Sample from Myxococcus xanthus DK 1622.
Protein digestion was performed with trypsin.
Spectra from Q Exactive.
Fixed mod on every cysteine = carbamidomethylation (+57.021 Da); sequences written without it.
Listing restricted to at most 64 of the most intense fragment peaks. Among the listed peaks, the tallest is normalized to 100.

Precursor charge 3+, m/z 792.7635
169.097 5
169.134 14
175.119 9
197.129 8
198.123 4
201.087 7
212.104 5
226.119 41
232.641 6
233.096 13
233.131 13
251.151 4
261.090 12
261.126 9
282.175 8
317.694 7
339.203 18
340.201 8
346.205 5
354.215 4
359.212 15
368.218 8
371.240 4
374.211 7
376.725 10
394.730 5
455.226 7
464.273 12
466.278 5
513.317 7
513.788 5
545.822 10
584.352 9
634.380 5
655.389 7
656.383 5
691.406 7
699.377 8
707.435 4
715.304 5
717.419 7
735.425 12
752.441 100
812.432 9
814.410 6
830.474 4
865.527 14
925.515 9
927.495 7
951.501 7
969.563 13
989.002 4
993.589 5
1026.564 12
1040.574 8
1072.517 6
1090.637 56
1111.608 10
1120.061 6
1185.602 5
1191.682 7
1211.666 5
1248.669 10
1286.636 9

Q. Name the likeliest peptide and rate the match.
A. MEPNKDPFLLTPQLPAAAAPVR
Chance of being right: 0.99

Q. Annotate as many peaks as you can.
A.
175.119: y1
371.240: y3
513.317: y5
584.352: y6
655.389: y7
752.441: y8
376.725: y8^2+
865.527: y9
993.589: y10
1090.637: y11
545.822: y11^2+
1191.682: y12
261.090: b2
715.304: b6
1072.517: b9
1185.602: b10
1286.636: b11
354.215: y3-17
233.096: a2
169.097: internal-PA
169.134: internal-PV-28
197.129: internal-PV
198.123: internal-PQ-28
212.104: internal-PN
226.119: internal-PQ
339.203: internal-PQL
340.201: internal-PNK
455.226: internal-PNKD
Likely co-fragmented peptide: RGIHVATPVFDGAQETEIHALLDEGQLPR (4+), giving b4 464.273, b6 634.380, y6 699.377, b7 735.425, y7 814.410, y8 927.495, y9 1040.574, y10 1111.608, y11 1248.669